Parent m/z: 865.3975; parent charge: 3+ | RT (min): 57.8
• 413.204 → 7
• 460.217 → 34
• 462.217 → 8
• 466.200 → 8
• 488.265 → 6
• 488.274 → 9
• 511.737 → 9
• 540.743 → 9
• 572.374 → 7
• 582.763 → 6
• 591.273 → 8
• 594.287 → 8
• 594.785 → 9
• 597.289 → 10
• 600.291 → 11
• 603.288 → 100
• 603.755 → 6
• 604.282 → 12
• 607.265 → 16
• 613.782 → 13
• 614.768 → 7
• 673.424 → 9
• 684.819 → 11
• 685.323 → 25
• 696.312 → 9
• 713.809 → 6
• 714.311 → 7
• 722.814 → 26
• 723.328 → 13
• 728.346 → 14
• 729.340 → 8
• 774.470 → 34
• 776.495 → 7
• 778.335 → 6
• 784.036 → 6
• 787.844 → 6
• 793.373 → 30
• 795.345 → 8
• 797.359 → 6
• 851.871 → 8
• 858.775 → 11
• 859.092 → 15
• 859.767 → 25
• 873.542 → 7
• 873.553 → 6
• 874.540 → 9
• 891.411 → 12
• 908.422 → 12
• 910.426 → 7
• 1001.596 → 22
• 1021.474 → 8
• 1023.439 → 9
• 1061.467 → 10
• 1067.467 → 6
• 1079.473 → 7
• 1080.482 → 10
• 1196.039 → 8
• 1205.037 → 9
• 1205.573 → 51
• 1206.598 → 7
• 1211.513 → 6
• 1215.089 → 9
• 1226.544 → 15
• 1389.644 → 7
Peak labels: {"413.204": "int(PSDI)", "460.217": "y3-H2O", "488.274": "b5", "594.287": "y10-H2O++", "594.785": "y10-NH3++", "603.288": "y10++", "607.265": "y4", "684.819": "y11++", "793.373": "y6", "795.345": "b7", "891.411": "y15-H2O++", "908.422": "b8", "1021.474": "y8", "1061.467": "b10-H2O", "1079.473": "b10", "1196.039": "y20-NH3++", "1205.573": "y10", "1226.544": "b11", "1389.644": "b12"}
Peptide call: SVSLTC(cam)M(ox)INGFYPSDISVEW(ox)EK
Chance of being right: 35%

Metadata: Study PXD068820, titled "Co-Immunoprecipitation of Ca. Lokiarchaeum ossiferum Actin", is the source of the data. The sample was obtained from Candidatus Lokiarchaeum ossiferum. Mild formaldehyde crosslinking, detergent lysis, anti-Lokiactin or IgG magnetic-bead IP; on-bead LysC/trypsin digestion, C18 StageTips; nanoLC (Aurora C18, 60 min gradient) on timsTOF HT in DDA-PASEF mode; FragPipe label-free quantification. Digestion of the proteins employed trypsin. Source instrument: timsTOF HT.